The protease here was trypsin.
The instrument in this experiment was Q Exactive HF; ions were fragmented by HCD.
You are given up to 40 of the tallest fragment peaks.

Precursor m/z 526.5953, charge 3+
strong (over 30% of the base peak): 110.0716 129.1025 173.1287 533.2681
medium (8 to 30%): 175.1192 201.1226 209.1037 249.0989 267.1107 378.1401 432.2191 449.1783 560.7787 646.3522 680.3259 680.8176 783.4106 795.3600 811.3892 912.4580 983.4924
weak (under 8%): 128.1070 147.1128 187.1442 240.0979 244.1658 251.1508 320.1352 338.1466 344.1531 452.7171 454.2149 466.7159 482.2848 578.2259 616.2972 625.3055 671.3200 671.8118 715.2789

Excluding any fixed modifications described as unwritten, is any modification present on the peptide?
No, nothing to report.

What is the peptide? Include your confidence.
SLQEHAEHLTAARD, 99%

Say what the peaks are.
{"immonium H": 110.0716, "a2": 173.1287, "b2": 201.1226, "internal-HA": 209.1037, "internal-EH-18": 249.0989, "internal-HL": 251.1508, "internal-EH": 267.1107, "internal-EHA-18": 320.1352, "internal-EHA": 338.1466, "y3-17": 344.1531, "y4": 432.2191, "b8^2+": 466.7159, "y5": 533.2681, "y10^2+": 560.7787, "y11-18^2+": 616.2972, "y11^2+": 625.3055, "y6": 646.3522, "y12-18^2+": 680.3259, "y12-17^2+": 680.8176, "y7": 783.4106, "b7": 795.3600, "y8": 912.4580, "y9": 983.4924}